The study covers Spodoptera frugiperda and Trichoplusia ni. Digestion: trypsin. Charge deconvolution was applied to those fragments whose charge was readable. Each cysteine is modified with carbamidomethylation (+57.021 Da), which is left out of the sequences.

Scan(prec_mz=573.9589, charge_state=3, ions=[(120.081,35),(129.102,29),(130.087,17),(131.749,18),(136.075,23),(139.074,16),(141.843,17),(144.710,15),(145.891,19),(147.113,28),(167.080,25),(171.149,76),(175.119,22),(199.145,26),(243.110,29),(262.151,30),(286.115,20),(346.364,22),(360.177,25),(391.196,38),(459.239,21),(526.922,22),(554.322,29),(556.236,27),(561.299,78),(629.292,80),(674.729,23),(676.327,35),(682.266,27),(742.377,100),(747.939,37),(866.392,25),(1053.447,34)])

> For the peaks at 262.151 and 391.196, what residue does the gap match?
Observed 129.045, residue mass 129.043, matched to glutamate (E).

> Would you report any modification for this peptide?
Yes, the peptide is modified: oxidation on M9.

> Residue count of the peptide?
A total of 15 residues.

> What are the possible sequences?
VVNQLLTEM[+15.9949]DGIESR
Confidence: secure, 99%
Could also be: none

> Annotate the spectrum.
- 171.149: a2
- 175.119: y1
- 199.145: b2
- 262.151: y2
- 391.196: y3
- 561.299: y5
- 676.327: y6
- 1053.447: y9

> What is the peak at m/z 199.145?
m/z 199.145 is assigned as b2, that is, the first 2 residues (VV), charge 1+.

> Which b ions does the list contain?
b2.